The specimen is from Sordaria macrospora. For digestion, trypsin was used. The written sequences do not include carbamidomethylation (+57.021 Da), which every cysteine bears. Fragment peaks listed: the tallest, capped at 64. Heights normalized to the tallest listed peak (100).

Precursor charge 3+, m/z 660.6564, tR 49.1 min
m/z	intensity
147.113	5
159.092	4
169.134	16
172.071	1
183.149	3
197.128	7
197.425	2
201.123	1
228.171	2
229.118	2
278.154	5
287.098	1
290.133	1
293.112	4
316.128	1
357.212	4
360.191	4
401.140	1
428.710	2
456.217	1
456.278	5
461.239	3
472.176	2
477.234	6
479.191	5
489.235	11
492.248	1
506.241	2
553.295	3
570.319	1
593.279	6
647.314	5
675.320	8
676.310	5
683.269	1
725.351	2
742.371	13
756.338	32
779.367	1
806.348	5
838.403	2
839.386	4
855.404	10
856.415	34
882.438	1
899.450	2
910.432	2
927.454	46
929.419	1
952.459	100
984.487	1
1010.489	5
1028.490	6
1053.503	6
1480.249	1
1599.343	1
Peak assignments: y1 at 147.113, y2 at 278.154, y4 at 593.279, y5 at 756.338, y6 at 855.404, y7 at 952.459, y8 at 1053.503, b2 at 228.171, b3 at 357.212, b4 at 456.278, b5 at 570.319, b7 at 742.371, b8 at 856.415, b8 2+ at 428.710, b9 at 927.454, b10 at 1028.490, b5-NH3 at 553.295, b7-NH3 at 725.351, b8-H2O at 838.403, b8-NH3 at 839.386, b9-NH3 at 910.432, b10-H2O at 1010.489, b10-NH3 2+ at 506.241, a9 at 899.450, int. PV-CO at 169.134, int. NG at 172.071, int. PV at 197.128, int. VE-CO at 201.123, int. VE at 229.118, int. NGD at 287.098, int. YE at 293.112, int. EW at 316.128, int. PVY at 360.191, int. NGDN at 401.140, int. TPVY at 461.239, int. YEW at 479.191, int. PVYE at 489.235, int. PVYEWM at 806.348, Imm-W at 159.092
Call: KVEVNGDNATPVYEWMK
Assignment confidence: 99%
Lower-ranked matches: none
Modifications: none
Theoretical neutral mass: 1978.9459 Da
Precursor error: +0.8 ppm
Bond coverage: 13 of 16
Stretches of unproven order: K1-V2, G6-D7, E14-W15